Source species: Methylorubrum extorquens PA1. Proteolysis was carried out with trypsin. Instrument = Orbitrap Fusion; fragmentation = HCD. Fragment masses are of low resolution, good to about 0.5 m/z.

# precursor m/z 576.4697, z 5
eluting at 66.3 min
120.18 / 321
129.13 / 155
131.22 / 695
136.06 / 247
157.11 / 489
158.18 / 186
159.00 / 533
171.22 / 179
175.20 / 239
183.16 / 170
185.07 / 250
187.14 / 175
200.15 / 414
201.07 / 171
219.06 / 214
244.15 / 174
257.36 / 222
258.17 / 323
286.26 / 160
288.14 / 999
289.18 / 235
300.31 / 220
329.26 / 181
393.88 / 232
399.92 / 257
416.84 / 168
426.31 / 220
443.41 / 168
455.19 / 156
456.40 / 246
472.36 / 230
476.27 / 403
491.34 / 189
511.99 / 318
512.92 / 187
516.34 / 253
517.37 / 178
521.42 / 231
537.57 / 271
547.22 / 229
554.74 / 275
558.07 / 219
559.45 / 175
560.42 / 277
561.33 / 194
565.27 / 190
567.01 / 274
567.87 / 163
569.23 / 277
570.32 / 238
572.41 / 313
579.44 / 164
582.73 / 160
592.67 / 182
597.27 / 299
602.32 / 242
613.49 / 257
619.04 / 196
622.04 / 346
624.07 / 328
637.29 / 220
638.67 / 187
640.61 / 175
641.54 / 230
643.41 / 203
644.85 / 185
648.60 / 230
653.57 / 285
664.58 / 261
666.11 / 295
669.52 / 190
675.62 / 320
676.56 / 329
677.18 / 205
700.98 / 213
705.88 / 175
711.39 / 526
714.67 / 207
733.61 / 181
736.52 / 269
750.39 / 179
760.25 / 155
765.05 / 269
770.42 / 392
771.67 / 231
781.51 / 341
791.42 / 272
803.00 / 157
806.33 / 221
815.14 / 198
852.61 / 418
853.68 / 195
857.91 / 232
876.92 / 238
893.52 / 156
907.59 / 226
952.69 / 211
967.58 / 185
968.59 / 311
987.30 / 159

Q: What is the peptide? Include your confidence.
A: SAQVSEGHDMDHYAADAAAVAQHLDLR
Probability: 98%

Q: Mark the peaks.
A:
a2	131.22
Y immonium	136.06
y1-H2O	157.11
b2	159.00
y1	175.20
y2	288.14
b9++ or b5-NH3	456.40
y9++	511.99
y4	516.34
b16+++	572.41
b11++	579.44
b6	602.32
y5	653.57
y14++	711.39
b14++	765.05
y6	781.51
y7	852.61
y7 isotope	853.68
b16++	857.91
b17++ or b9-H2O	893.52

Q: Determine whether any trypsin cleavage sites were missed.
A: Count: 0.

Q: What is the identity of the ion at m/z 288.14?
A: At m/z 288.14 the ion is y2, which denotes the last 2 residues (LR), charge 1+.

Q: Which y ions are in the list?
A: y1, y2, y4, y5, y6, y7, y9 and y14.